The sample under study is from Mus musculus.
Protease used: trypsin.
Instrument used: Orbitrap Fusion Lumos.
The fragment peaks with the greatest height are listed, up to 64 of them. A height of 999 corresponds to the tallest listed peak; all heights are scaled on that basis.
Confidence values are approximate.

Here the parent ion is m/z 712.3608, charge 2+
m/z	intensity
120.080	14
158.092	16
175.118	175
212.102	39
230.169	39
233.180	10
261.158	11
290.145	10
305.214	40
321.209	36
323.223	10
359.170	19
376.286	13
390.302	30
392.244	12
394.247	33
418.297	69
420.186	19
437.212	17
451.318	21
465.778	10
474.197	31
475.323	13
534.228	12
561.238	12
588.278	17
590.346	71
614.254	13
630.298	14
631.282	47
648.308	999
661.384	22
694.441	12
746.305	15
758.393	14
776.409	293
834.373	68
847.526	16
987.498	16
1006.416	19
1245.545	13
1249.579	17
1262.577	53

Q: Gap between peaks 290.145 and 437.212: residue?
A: A residue mass of 147.068, that of phenylalanine (F), matches the observed gap of 147.067.

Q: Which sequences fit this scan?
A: [+304.2071]-LGDADPNFDR (firm)

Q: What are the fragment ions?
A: 120.080 imm F, 158.092 y1-NH3, 175.118 y1, 212.102 PN internal, 290.145 y2, 305.214 tag ion, 359.170 PNF internal, 390.302 a1, 418.297 b1, 420.186 y3-NH3, 437.212 y3, 474.197 DPNF internal, 475.323 b2, 534.228 y4-NH3, 590.346 b3, 630.298 y5-H2O, 631.282 y5-NH3, 648.308 y5, 661.384 b4, 746.305 y6-NH3, 758.393 b5-H2O, 776.409 b5, 834.373 y7, 987.498 b7, 1006.416 y9

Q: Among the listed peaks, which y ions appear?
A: y1, y2, y3, y5, y7 and y9.